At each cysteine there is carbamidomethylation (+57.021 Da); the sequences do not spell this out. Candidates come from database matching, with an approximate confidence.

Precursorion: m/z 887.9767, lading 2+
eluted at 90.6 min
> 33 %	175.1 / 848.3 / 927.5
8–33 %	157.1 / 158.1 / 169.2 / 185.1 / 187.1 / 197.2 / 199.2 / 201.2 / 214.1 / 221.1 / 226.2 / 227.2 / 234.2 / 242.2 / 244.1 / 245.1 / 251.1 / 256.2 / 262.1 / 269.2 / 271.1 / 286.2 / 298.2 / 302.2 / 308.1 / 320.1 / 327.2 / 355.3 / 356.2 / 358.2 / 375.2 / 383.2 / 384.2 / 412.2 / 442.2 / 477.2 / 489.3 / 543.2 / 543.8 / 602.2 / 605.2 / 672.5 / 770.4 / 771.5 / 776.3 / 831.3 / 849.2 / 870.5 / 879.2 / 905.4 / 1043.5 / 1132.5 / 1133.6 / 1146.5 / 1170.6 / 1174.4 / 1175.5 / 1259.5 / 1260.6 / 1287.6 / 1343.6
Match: YGVERQDGPTALILSR (confident)
Modifications: none | Elemental formula: C77H127N23O25 | Theoretical neutral mass: 1773.9373 Da | Explained intensity: 52% | Bonds covered: 11 of 15 | Observed mass: 1773.939 Da
Identified fragments: 157.1 -> y1-H2O, 158.1 -> y1-NH3, 175.1 -> y1, 221.1 -> b2, 244.1 -> y2-H2O, 245.1 -> y2-NH3, 262.1 -> y2, 302.2 -> b3-H2O, 320.1 -> b3, 358.2 -> y3-NH3, 375.2 -> y3, 605.2 -> b5, 672.5 -> y6, 831.3 -> b7-NH3, 848.3 -> b7, 849.2 -> b7 isotope, 870.5 -> y8, 905.4 -> b8, 927.5 -> y9, 1146.5 -> a11, 1170.6 -> y11, 1174.4 -> b11, 1175.5 -> b11 isotope, 1259.5 -> a12, 1287.6 -> b12

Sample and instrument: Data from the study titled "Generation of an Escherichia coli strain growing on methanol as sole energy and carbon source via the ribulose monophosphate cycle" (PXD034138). Sample: Escherichia coli. The study compares the proteome of an ancestral methanol-dependent Escherichia coli strain (BW25113 ΔfrmA ΔtpiA expressing mdh, hps and phi) grown on methanol plus pyruvate with that of an evolved synthetic methylotroph grown on methanol alone. Five biological replicate cultures per strain were harvested at mid-exponential phase and analysed by label-free proteomics. Sample details: material: cells. Proteins were cut into peptides with trypsin. Note that the instrument was Orbitrap Fusion Lumos. Fragment masses are of low resolution, good to about 0.5 m/z.